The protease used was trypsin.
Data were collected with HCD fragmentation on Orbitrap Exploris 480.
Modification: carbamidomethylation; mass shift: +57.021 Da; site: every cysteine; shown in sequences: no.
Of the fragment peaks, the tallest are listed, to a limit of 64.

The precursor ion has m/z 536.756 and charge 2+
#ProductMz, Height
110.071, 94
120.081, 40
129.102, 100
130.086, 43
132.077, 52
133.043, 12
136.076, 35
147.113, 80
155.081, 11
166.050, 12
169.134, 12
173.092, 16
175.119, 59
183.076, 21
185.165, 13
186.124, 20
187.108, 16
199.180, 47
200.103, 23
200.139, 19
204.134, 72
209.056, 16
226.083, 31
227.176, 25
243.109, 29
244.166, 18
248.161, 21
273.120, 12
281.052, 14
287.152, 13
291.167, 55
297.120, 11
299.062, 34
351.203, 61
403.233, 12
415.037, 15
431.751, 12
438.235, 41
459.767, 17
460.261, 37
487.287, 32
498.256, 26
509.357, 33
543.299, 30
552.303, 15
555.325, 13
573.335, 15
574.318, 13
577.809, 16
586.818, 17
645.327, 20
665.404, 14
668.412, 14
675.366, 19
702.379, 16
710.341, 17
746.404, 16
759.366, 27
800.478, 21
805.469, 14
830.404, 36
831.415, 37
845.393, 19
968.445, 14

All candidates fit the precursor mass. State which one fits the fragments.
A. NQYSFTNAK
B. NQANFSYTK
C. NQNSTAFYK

It is B, NQANFSYTK. Totals of matched b and y ions: 3 for A, 7 for B and 3 for C.

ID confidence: near certain
Peak labels: 120.081 [F immonium]; 129.102 [y1-H2O]; 130.086 [y1-NH3]; 136.076 [Y immonium]; 147.113 [y1]; 226.083 [b2-NH3]; 243.109 [b2]; 248.161 [y2]; 297.120 [b3-NH3]; 498.256 [y4]; 645.327 [y5]; 759.366 [y6]; 830.404 [y7]; 831.415 [y7+i]